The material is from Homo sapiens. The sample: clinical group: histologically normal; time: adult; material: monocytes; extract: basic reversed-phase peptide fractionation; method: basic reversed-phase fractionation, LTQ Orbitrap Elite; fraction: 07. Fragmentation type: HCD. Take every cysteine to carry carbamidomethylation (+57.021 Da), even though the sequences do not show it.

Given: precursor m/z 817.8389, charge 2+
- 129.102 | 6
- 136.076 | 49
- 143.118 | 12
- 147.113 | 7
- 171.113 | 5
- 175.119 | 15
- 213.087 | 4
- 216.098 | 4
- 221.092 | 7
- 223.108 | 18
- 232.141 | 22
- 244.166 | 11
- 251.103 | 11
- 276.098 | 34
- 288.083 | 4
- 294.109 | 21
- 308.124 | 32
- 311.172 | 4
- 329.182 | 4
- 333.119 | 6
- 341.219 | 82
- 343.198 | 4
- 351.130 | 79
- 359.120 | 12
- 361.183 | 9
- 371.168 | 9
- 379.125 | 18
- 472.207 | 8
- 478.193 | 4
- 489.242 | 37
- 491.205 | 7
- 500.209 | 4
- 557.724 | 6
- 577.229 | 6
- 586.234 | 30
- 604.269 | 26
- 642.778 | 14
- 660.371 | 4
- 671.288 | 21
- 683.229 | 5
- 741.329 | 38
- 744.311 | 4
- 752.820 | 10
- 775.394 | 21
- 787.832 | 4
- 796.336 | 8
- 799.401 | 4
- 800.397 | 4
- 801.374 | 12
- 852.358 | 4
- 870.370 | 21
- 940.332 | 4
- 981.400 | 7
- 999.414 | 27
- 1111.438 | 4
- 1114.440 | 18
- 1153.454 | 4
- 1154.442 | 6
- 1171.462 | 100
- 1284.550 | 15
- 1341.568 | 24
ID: (carb)-SYGIGDEEHDQEGR (confidence 0.99)
Mods: carbamylation on the N-terminus; Elemental formula: C65H95N21O29; Calculated monoisotopic mass: 1633.6605 Da; Precursor mass error: +1.7 ppm; Protein match: DNA repair nuclease/redox regulator APEX1 (APEX1, P27695); Location: 143-156; Species: Homo sapiens; Measured neutral mass: 1633.663 Da
What each peak is:
- y1+, 175.12
- y2+, 232.14
- y3+, 361.18
- y4+, 489.24
- y5+, 604.27
- y6+, 741.33
- y7+, 870.37
- y8+, 999.41
- y8++, 500.21
- y9+, 1114.44
- y9++, 557.72
- y10+, 1171.46
- y10++, 586.23
- y11+, 1284.55
- y11++, 642.78
- y12+, 1341.57
- y12++, 671.29
- y13++, 752.82
- b2+, 294.11
- b3+, 351.13
- y7-H2O+, 852.36
- y8-H2O+, 981.40
- y8-H2O++, 491.21
- y10-H2O+, 1153.45
- y10-NH3+, 1154.44
- y10-H2O++, 577.23
- y13-NH3++, 744.31
- b2-H2O+, 276.10
- b3-H2O+, 333.12
- GI-CO internal, 143.12
- GI internal, 171.11
- YG internal, 221.09
- immonium Y, 136.08